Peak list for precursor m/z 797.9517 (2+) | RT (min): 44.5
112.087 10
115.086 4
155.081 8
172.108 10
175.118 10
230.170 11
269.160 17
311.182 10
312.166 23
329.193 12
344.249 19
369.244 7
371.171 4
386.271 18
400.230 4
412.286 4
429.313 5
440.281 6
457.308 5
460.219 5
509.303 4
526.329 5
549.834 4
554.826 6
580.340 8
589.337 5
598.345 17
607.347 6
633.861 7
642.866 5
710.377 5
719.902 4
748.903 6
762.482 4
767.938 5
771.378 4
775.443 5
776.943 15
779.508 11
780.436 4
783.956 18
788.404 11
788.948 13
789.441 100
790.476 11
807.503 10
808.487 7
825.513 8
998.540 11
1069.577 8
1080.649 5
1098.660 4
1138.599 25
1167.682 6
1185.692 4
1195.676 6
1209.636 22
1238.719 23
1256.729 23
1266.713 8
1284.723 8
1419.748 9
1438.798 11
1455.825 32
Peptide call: [TMT6plex]-RAS[Dehydrated]APLPGFSAPGR
Certainty: high, 90%
Elemental formula: C69[13C]4H116N21[15N]O18; Monoisotopic mass: 1593.8942 Da; Matched intensity: 63%; Bond coverage: 9 of 13; Residues the ladder does not order: P5-L6, P7-F9, P12-G13
Fragment ions: R-NH3 immonium (112.087); internal-PG (155.081); y1 (175.118); whole tag (230.170); y3-H2O (311.182); y3-NH3 (312.166); y3 (329.193); b1 (386.271); y4 (400.230); a2 (429.313); b2-NH3 (440.281); b2 (457.308); internal-PGFSA (460.219); b3-NH3 (509.303); b3 (526.329); b9^2+ (554.826); b4-NH3 (580.340); b10-H2O^2+ (589.337); b10^2+ (598.345); b11^2+ (633.861); y8-NH3 (771.378); a6 (779.508); y8 (788.404); prec-H2O^2+ (788.948); prec-NH3^2+ (789.441); b6-NH3 (790.476); b6 (807.503); y10 (998.540); y11 (1069.577); y12 (1138.599); a10 (1167.682); b10 (1195.676); y13 (1209.636); a11 (1238.719); b11 (1266.713)

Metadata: Species: Mus musculus. The sample: strain: C57BL/6J; material: quadriceps muscle; extract: TiO2 phosphopeptide enrichment (acetyl-lysine flow-through); sex: female; mixed groups: young, aged, aged + Corylin, pooled reference. The digesting enzyme was trypsin. MS instrument: Orbitrap Fusion Lumos.